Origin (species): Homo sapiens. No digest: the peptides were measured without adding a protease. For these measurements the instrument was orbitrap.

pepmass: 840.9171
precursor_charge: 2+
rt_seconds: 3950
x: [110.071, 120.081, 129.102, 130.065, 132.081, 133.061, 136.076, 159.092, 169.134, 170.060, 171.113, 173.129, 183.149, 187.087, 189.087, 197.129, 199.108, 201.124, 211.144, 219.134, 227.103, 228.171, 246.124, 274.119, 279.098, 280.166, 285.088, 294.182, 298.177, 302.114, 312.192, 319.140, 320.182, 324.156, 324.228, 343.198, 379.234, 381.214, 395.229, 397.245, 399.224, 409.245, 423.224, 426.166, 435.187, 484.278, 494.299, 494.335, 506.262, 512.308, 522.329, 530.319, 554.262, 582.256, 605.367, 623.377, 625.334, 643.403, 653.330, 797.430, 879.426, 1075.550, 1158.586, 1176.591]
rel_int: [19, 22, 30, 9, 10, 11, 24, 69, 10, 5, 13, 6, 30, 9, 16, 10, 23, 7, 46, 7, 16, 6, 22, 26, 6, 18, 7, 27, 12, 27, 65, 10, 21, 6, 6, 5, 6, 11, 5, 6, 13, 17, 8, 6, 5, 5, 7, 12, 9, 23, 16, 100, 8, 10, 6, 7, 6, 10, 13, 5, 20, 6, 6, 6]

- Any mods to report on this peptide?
  No, nothing to report.

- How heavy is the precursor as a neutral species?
  From (m/z − 1.00728) × 2 we get 1679.820 Da.

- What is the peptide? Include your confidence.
  VKDYFPEPVTVSWN (prob. 99%)

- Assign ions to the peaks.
  133.061 y_1 +N
319.140 y_2 +W
228.171 b_2 +VK
343.198 b_3 +D
506.262 b_4 +Y
653.330 b_5 +F
879.426 b_7 +PE
1075.550 b_9 +PV
1176.591 b_10 +T
302.114 y_2-NH3
211.144 b_2-NH3
1158.586 b_10-H2O
625.334 a_5
280.166 int. PVT-H2O
298.177 int. PVT
324.156 int. PEP
397.245 int. PVTV
423.224 int. PEPV
426.166 int. DYF
484.278 int. PVTVS
554.262 int. KDYF
120.081 imm. F
136.076 imm. Y
159.092 imm. W